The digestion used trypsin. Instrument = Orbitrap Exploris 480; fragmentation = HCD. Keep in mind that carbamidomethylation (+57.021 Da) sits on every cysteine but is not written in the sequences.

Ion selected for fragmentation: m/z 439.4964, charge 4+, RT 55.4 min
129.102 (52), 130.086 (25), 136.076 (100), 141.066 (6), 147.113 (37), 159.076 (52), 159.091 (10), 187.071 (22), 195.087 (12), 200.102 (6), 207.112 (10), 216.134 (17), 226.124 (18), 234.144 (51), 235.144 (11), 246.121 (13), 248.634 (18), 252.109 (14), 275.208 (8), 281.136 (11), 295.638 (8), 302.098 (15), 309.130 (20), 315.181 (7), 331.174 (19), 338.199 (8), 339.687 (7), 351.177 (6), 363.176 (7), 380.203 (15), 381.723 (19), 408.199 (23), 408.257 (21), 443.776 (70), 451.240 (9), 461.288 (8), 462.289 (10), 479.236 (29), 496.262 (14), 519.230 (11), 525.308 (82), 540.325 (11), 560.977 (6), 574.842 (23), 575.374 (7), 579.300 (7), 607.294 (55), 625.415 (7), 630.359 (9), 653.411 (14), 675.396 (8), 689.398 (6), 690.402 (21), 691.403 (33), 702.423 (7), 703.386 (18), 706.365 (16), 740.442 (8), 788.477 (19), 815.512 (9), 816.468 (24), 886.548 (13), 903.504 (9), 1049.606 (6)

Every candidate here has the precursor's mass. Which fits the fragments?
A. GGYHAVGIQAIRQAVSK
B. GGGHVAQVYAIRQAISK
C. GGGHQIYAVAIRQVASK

B; GGGHVAQVYAIRQAISK.

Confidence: firm, 99%
Ions assigned: 129.10 y1-H2O, 130.09 y1-NH3, 136.08 Y immonium, 147.11 y1, 195.09 GH internal, 200.10 AQ internal, 216.13 y2-H2O, 234.14 y2, 252.11 GGH internal, 281.14 a4, 295.64 b7-NH3^2+, 309.13 b4, 351.18 GGHV internal, 380.20 a5, 408.20 b5, 408.26 y7^2+, 443.78 y8^2+, 451.24 a6, 479.24 b6, 525.31 y9^2+, 574.84 y10^2+, 579.30 a7, 607.29 b7, 630.36 y11-NH3^2+, 702.42 y6, 706.37 b8, 815.51 y7, 886.55 y8, 1049.61 y9